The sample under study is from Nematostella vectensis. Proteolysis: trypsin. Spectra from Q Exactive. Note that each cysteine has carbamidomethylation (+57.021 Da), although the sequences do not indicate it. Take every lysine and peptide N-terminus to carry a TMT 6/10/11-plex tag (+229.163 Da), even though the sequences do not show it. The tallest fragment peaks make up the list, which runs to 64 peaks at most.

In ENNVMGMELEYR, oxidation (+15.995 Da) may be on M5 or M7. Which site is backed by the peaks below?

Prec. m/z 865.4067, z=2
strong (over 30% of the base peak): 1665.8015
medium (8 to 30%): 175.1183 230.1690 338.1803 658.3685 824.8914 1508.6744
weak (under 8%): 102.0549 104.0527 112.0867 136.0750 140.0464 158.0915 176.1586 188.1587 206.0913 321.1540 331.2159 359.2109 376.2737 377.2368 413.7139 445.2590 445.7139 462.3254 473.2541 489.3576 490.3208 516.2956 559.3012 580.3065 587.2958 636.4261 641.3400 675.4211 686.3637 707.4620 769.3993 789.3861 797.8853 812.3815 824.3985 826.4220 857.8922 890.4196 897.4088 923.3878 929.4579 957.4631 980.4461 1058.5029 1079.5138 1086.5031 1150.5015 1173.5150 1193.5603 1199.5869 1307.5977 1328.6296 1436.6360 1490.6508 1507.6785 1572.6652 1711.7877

Answer: M5 (ENNVM(+15.99)GMELEYR). The assignment to M5 agrees with b6 at 890.4196 and y7 at 897.4088, while the assignment to M7 does not.

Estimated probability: 99%
Fragment assignments: {"y1": 175.1183, "y2": 338.1803, "y4": 580.3065, "y7": 897.4088, "b1": 359.2109, "b2": 473.2541, "b3": 587.2958, "b4": 686.3637, "b6": 890.4196, "b8": 1150.5015, "y1-NH3": 158.0915, "y2-NH3": 321.1540, "y8-CH4SO": 980.4461, "y9-CH4SO": 1079.5138, "y10-CH4SO": 1193.5603, "y11-CH4SO": 1307.5977, "b5-CH4SO": 769.3993, "b6-CH4SO": 826.4220, "b7-CH4SO": 957.4631, "b8-CH4SO": 1086.5031, "b9-CH4SO": 1199.5869, "b10-CH4SO": 1328.6296, "a1": 331.2159, "a2": 445.2590, "a3": 559.3012, "a4": 658.3685, "imm. E": 102.0549, "imm. M": 104.0527, "imm. R-NH3": 112.0867, "imm. Y": 136.0750, "tag ion": 230.1690}